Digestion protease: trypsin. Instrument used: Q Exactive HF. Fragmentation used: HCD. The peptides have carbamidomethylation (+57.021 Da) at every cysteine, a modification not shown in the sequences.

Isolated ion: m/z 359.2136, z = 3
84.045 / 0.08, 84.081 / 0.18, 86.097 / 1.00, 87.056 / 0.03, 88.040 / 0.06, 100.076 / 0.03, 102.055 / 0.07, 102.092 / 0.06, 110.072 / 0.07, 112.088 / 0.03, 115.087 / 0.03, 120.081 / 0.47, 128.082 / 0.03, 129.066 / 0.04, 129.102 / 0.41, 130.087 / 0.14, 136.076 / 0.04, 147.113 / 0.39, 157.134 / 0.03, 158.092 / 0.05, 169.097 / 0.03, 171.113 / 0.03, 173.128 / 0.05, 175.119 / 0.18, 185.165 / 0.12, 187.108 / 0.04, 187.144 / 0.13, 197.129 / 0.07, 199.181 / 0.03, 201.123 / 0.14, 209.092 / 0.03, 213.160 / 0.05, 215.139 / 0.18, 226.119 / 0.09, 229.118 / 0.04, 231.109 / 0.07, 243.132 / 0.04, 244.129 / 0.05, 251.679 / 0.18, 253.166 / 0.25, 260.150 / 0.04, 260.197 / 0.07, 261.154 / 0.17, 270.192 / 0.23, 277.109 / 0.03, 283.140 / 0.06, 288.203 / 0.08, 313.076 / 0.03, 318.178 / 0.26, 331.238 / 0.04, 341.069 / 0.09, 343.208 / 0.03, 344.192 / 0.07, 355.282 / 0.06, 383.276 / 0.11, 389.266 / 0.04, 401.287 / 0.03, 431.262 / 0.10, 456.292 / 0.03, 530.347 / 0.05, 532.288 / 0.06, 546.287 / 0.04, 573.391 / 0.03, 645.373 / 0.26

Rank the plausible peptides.
1. IRIFDLGNK, probability 0.99

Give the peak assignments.
147.113 is y1; 261.154 is y2; 318.178 is y3; 431.262 is y4; 546.287 is y5; 270.192 is b2; 383.276 is b3; 530.347 is b4; 645.373 is b5; 129.102 is y1-H2O; 130.087 is y1-NH3; 244.129 is y2-NH3; 253.166 is b2-NH3; 355.282 is a3; 171.113 is int LG; 201.123 is int DL-CO; 229.118 is int DL; 532.288 is int RIFD; 84.081 is imm(K-NH3); 86.097 is imm(L/I); 87.056 is imm(N); 88.040 is imm(D); 112.088 is imm(R-NH3); 120.081 is imm(F)

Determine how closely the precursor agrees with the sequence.
Referenced to the computed m/z of 359.2135, the error is +0.4 ppm.

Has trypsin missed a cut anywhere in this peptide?
The chain stayed uncut after R2, which makes 1.

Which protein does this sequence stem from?
Large ribosomal subunit protein uL16 (rpl-10L, Q09533, Caenorhabditis elegans), residues 31 to 39.